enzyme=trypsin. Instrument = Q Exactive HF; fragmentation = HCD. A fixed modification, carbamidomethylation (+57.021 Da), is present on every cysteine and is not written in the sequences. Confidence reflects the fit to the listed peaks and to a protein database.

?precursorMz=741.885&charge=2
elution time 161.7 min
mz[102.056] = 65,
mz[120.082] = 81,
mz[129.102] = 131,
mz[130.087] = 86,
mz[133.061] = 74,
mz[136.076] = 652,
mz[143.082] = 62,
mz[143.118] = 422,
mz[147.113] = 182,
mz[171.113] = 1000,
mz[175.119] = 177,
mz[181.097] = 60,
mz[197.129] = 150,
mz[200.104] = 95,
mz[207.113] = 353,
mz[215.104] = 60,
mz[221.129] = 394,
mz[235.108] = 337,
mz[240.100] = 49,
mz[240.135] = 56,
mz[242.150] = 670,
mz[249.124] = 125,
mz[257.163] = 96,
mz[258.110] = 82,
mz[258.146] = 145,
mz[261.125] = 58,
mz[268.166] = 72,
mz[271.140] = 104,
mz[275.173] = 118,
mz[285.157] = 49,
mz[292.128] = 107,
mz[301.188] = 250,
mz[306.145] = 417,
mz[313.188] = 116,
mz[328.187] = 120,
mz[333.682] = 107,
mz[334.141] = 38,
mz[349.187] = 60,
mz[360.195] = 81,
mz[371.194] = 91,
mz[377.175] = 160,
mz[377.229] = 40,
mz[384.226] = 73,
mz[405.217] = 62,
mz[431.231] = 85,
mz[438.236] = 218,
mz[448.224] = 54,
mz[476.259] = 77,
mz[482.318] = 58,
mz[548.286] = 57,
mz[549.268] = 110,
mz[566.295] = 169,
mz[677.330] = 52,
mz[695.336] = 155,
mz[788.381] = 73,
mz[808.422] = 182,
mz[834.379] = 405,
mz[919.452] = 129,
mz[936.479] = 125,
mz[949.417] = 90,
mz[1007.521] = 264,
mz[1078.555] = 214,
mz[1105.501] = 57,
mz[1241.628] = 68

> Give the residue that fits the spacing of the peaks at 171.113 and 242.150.
Observed 71.037, residue mass 71.037, matched to alanine (A).

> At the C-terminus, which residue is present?
Residue: lysine (K).

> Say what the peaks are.
y1 = 147.113; y2 = 275.173; y3 = 438.236; y4 = 566.295; y5 = 695.336; y6 = 808.422; y7 = 936.479; y8 = 1007.521; y9 = 1078.555; y10 = 1241.628; b2 = 171.113; b3 = 242.150; b4 = 405.217; y1-18 = 129.102; y1-17 = 130.087; y2-18 = 257.163; y2-17 = 258.146; y4-18 = 548.286; y4-17 = 549.268; y5-18 = 677.330; y7-17 = 919.452; a2 = 143.118; internal-AA = 143.082; internal-AQ = 200.104; internal-AY-28 = 207.113; internal-AY = 235.108; internal-EQ-18 = 240.100; internal-EQ = 258.110; internal-AAQ = 271.140; internal-QY = 292.128; internal-AAY = 306.145; internal-AQL = 313.188; internal-QLE = 371.194; internal-AAQL = 384.226; E immonium = 102.056; Y immonium = 136.076

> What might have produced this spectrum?
VAAYAAQLEQYQK
Estimated confidence: 99%

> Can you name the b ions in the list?
b2, b3 and b4.

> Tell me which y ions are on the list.
y1, y2, y3, y4, y5, y6, y7, y8, y9 and y10.

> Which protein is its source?
NSF attachment protein beta (NAPB, A0ABI7VX53), residues 168 to 180.

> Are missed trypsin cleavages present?
None present.